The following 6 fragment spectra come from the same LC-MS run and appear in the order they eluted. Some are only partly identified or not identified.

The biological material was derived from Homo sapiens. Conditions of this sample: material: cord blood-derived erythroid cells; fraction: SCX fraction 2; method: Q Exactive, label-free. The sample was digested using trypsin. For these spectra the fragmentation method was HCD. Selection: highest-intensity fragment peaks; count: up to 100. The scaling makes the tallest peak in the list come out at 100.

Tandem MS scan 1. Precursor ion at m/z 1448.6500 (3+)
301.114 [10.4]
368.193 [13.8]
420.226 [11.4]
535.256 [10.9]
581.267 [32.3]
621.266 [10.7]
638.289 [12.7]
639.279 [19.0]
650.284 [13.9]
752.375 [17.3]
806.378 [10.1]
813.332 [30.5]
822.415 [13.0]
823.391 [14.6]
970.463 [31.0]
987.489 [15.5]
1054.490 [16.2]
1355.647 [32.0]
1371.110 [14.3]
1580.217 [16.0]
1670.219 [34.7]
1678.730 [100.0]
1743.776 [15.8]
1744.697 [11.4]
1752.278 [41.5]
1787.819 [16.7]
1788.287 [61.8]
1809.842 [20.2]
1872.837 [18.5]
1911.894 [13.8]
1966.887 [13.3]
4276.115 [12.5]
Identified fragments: {"y3": 420.226, "y4": 535.256, "y5": 650.284, "y6": 813.332, "y8": 1054.490, "y11": 1355.647, "y16": 1809.842, "y24++": 1371.110, "y30++": 1678.730, "y31++": 1752.278, "y32++": 1787.819, "y34++": 1872.837, "b3": 301.114, "b10": 987.489, "y30-NH3++": 1670.219, "y31-NH3++": 1743.776, "b6-H2O": 581.267, "b7-H2O": 638.289, "b7-NH3": 639.279, "b9-H2O": 822.415, "b9-NH3": 823.391, "b10-NH3": 970.463}
Sequences that fit:
#1 ENGLNAGLAFPTGC(+57.02)SLNNC(+57.02)AAHYTPNAGDTTVLQYDDIC(+57.02)K with an M+1 precursor, probability 0.90

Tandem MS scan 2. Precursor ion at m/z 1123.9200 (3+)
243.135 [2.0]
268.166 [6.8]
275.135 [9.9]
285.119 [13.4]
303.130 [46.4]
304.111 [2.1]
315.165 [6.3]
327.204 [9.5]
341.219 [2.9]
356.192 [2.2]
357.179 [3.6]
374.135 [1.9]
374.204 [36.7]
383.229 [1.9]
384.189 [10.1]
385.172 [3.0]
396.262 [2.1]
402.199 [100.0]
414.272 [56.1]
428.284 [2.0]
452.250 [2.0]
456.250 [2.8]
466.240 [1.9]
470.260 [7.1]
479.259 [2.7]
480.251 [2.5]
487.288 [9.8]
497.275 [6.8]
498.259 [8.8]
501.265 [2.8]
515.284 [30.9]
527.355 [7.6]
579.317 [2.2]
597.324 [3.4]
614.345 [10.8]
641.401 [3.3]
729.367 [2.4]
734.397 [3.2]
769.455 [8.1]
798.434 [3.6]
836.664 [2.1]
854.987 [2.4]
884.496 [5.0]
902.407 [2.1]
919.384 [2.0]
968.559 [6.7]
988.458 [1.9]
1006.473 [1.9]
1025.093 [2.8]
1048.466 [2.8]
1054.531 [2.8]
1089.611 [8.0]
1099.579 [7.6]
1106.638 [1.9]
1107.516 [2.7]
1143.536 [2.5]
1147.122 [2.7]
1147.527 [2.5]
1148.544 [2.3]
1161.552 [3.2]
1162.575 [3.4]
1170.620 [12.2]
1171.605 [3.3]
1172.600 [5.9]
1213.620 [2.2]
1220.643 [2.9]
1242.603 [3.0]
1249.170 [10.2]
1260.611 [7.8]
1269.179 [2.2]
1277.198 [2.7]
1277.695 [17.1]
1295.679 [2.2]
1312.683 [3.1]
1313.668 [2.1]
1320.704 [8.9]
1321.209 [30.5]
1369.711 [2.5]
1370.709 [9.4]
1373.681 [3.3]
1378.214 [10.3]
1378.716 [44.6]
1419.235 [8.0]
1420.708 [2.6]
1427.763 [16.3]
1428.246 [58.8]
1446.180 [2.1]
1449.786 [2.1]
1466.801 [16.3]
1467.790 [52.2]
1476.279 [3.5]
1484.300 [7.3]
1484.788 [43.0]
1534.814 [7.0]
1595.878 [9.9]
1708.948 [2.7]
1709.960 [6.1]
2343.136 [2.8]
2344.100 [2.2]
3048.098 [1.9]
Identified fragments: {"y4": 414.272, "y5": 527.355, "y6": 641.401, "y7": 769.455, "y8": 884.496, "y10": 1099.579, "y11": 1170.620, "y13": 1370.709, "y14": 1467.790, "y14++": 734.397, "y15": 1595.878, "y15++": 798.434, "y16": 1708.948, "y16++": 854.987, "y19++": 968.559, "y20++": 1025.093, "y21++": 1089.611, "y22++": 1147.122, "y23++": 1220.643, "y24++": 1249.170, "y25++": 1277.695, "y26++": 1321.209, "y27++": 1378.716, "y28++": 1428.246, "y29++": 1484.788, "b3": 303.130, "b4": 402.199, "b5": 515.284, "b6": 614.345, "b7": 729.367, "y4-H2O": 396.262, "y14-H2O": 1449.786, "y25-NH3++": 1269.179, "y26-NH3++": 1312.683, "y27-H2O++": 1369.711, "y28-H2O++": 1419.235, "y29-NH3++": 1476.279, "b3-H2O": 285.119, "b4-H2O": 384.189, "b4-NH3": 385.172, "b5-H2O": 497.275, "b5-NH3": 498.259, "b6-NH3": 597.324, "a3": 275.135, "a4": 374.204, "a5": 487.288, "internal-EL": 243.135, "internal-PVA": 268.166, "internal-TNV": 315.165, "internal-NVI": 327.204, "internal-LGGL": 341.219, "internal-QNL": 356.192, "internal-ELGG": 357.179, "internal-PTVAS": 456.250}
Sequences that fit:
#1 STNVIVDSGGFDELGGLLKPTVASQN(+0.98)QNLPVAK, probability 0.95

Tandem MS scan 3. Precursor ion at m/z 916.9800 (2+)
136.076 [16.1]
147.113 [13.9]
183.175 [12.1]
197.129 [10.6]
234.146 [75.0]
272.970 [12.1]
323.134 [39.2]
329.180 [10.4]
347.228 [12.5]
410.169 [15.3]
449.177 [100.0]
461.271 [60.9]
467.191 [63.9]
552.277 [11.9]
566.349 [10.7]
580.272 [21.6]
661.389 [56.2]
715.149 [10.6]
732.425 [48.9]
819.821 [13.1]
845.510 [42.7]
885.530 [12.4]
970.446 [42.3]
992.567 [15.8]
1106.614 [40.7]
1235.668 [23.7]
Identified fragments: {"y1": 147.113, "y2": 234.146, "y3": 347.228, "y4": 461.271, "y6": 661.389, "y7": 732.425, "y8": 845.510, "y9": 992.567, "y10": 1106.614, "y11": 1235.668, "b3-NH3": 323.134, "b4-NH3": 410.169, "b5-NH3": 467.191, "b6-NH3": 580.272}
Sequences that fit:
#1 QPNSGIENFLASLNISK with an M+1 precursor, probability 0.70
#2 Q(+0.98)PNSGIENFLASLNISK, probability 0.15

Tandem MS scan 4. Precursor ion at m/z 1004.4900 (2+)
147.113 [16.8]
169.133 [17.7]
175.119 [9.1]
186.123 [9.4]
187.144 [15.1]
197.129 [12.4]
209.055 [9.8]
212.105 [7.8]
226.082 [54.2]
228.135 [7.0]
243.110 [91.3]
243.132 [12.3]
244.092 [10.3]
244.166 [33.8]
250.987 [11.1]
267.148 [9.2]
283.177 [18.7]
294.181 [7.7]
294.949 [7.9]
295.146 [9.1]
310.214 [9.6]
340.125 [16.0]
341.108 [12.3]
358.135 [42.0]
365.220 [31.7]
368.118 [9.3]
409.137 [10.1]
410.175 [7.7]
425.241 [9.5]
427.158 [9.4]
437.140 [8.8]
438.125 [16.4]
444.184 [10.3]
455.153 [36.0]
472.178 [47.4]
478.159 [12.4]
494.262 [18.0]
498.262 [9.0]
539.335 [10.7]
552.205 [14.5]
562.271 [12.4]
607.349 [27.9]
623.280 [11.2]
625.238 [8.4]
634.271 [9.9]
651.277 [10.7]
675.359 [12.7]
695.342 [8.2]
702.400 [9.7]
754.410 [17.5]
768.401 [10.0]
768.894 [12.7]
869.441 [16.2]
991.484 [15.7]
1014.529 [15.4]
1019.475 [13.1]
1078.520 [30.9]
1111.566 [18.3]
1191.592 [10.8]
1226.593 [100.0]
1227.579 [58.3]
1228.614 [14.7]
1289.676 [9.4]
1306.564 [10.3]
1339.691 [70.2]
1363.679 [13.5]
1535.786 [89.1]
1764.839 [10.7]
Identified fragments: {"y1": 147.113, "y2": 294.181, "y3": 365.220, "y4": 494.262, "y5": 607.349, "y6": 754.410, "y7": 869.441, "y9": 1111.566, "y10": 1226.593, "y11": 1339.691, "y13": 1535.786, "y13++": 768.401, "y15": 1764.839, "b2": 243.110, "b3": 358.135, "b4": 472.178, "b2-NH3": 226.082, "b3-H2O": 340.125, "b3-NH3": 341.108, "b4-NH3": 455.153, "b5-NH3": 552.205, "b6-NH3": 651.277, "a4": 444.184, "internal-PV-CO": 169.133, "internal-PV": 197.129, "internal-EI": 243.132, "internal-QD": 244.092, "internal-PVI": 310.214, "internal-PVID": 425.241}
Sequences that fit:
#1 NQDNPVIDEIDFLEAFK with an M+1 precursor, probability 0.90

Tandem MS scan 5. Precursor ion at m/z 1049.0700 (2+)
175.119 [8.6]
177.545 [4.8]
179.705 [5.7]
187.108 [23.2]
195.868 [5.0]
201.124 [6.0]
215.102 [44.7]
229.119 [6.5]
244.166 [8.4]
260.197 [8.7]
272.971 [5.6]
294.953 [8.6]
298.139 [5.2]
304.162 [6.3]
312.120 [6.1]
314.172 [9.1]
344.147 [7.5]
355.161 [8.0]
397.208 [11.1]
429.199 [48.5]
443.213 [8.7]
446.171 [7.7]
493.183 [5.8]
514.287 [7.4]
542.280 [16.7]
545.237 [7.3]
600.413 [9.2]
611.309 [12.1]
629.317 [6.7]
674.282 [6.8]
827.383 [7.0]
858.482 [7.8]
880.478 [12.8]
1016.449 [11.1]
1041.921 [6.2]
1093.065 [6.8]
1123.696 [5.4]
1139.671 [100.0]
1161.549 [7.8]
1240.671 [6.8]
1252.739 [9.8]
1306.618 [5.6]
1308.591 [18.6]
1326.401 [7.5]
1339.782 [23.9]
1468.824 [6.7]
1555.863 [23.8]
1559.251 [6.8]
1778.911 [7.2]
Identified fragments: {"y2": 260.197, "y5": 600.413, "y7": 858.482, "y10": 1139.671, "y11": 1252.739, "y12": 1339.782, "y13": 1468.824, "y14": 1555.863, "b2": 215.102, "b3": 314.172, "b4": 429.199, "b5": 542.280, "b6": 629.317, "b6-H2O": 611.309, "b8-H2O": 827.383, "a2": 187.108, "a5": 514.287, "internal-LS": 201.124, "internal-DL": 229.119, "internal-LAEE": 443.213}
Sequences that fit:
#1 DVVDLSESLPLAEELNLLK, probability 0.99

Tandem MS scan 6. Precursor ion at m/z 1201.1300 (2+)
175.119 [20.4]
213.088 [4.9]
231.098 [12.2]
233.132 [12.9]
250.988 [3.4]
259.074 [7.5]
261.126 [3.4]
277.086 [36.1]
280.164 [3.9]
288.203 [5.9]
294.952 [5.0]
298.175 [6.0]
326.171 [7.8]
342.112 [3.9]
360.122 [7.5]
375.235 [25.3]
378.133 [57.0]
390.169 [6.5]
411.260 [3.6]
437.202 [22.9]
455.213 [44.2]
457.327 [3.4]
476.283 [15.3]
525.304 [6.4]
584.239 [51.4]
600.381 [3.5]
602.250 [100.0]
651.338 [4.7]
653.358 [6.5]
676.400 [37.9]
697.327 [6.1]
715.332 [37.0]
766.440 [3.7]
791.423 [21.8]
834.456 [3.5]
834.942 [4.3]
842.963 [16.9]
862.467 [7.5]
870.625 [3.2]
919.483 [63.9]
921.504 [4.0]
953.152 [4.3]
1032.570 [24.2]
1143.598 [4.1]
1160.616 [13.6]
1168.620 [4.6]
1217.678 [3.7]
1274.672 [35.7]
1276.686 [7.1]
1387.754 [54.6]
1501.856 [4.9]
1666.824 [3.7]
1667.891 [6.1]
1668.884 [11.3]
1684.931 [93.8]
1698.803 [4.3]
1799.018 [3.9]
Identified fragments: {"y1": 175.119, "y2": 288.203, "y3": 375.235, "y4": 476.283, "y6": 676.400, "y7": 791.423, "y8": 862.467, "y9": 919.483, "y10": 1032.570, "y12": 1274.672, "y13": 1387.754, "y16": 1684.931, "y16++": 842.963, "y11-NH3": 1143.598, "y16-NH3": 1667.891, "y16-NH3++": 834.456, "b3-H2O": 326.171, "b4-H2O": 455.213, "internal-TE-H2O": 213.088, "internal-TE": 231.098, "internal-LPS-H2O": 280.164, "internal-LPS": 298.175, "internal-LPSI": 411.260, "internal-PSILN": 525.304, "internal-PSILNQ": 653.358, "y16-NH3 isotope": 1668.884}
Sequences that fit:
#1 Q(+0.98)LTEMLPSILNQLGADSLTSLR, probability 0.95